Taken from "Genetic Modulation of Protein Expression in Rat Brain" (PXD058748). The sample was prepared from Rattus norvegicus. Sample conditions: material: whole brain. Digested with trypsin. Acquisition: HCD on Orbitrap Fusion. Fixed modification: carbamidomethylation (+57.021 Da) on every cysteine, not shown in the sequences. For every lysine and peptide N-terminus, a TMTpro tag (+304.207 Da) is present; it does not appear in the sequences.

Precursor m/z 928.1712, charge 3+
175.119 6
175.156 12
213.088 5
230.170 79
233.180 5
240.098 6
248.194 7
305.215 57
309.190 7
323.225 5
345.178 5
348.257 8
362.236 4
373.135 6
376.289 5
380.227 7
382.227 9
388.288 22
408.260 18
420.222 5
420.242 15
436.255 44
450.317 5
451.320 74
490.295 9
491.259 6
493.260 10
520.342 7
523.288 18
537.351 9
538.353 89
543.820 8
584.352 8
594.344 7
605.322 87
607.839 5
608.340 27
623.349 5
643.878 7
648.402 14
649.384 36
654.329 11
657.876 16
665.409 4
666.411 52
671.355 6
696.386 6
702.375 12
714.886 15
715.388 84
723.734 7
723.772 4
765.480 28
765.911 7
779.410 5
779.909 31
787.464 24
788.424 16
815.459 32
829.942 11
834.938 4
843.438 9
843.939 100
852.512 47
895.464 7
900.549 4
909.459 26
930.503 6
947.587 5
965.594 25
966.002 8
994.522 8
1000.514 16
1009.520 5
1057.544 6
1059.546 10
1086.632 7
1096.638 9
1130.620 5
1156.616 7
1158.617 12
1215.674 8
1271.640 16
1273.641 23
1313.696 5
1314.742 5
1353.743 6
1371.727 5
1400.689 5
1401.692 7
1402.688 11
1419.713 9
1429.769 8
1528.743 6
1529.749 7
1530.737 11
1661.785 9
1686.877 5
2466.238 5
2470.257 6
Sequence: MSMKEVDEQMLSVQSK (99%)
Modifications: only the fixed ones; Formula: C100[13C]21H207N23[15N]6O37S3; Calculated mass: 2781.4896 Da; Mass error: +0.8 ppm; Matched intensity: 56%; Backbone bonds with an ion: 15 of 15; Protein: Tubulin beta chain (Tubb4a, A6KQR9); Location: 321-336; Species: Rattus norvegicus; Measured neutral mass: 2781.492 Da; Stretches of unproven order: none
Marked peaks:
mz,ion
305.215,whole tag
373.135,int. DEQ
408.260,a1
436.255,b1
451.320,y1
520.342,y2-H2O
523.288,b2
538.353,y2
543.820,b4^2
608.340,b5^2
648.402,y3-H2O
649.384,y3-NH3
654.329,b3
657.876,b6^2
666.411,y3
715.388,b7^2
765.480,y4
779.909,b8^2
834.938,b9-H2O^2
843.939,b9^2
852.512,y5
909.459,b10^2
947.587,y6-H2O
965.594,y6
966.002,b11^2
1000.514,b12-H2O^2
1009.520,b12^2
1086.632,b4
1096.638,y7
1130.620,y14^2
1215.674,b5
1314.742,b6
1353.743,y9
1429.769,b7
1686.877,b9